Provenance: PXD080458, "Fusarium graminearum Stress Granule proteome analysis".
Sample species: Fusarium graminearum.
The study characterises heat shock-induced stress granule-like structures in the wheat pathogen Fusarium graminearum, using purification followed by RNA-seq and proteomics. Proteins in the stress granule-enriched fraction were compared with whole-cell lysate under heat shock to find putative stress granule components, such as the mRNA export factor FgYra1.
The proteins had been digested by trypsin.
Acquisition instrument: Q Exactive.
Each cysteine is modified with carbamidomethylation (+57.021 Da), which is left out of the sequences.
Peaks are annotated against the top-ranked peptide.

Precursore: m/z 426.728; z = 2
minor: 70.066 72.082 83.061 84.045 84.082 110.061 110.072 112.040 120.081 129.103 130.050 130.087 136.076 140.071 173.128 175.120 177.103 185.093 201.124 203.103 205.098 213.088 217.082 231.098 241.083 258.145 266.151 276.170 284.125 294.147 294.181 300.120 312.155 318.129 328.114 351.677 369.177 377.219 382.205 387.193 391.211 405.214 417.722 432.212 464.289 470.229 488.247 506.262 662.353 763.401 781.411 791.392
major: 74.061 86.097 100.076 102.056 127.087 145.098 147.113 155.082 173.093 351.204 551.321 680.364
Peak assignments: y1 +K 147.113, y2 +F 294.181, y3 +G 351.204, y4 +L 464.289, y5 +S 551.321, y6 +E 680.364, y7 +T 781.411, y7²⁺ 391.211, b2 +AT 173.093, y1-H2O 129.103, y1-NH3 130.087, y2-H2O 276.170, y6-H2O 662.353, y7-H2O 763.401, y7-H2O²⁺ 382.205, b2-H2O 155.082, b3-H2O 284.125, a2 145.098, p-H2O²⁺ 417.722, internal SL-CO 173.128, internal GF-CO 177.103, internal SL 201.124, internal TE-CO 203.103, internal GF 205.098, internal TE-H2O 213.088, internal ES 217.082, internal TE 231.098, internal SLG 258.145, internal TES-H2O 300.120, internal TES 318.129, internal SLGF 405.214, immonium T 74.061, immonium E-H2O 84.045, immonium K-NH3 84.082, immonium L/I 86.097, immonium E 102.056, immonium F 120.081
Rank 1: ATESLGFK
Posterior probability: 99%
Modifications: none; Chemical formula: C38H61N9O13; Matched intensity: 76%; Backbone bonds with an ion: 7 of 7; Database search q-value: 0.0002; Source protein: NADH-cytochrome b5 reductase (FUG_LOCUS245042, A0A2H3FXS3); Residues: 292-299; Protein's organism: Gibberella zeae; Order not shown by the fragments: none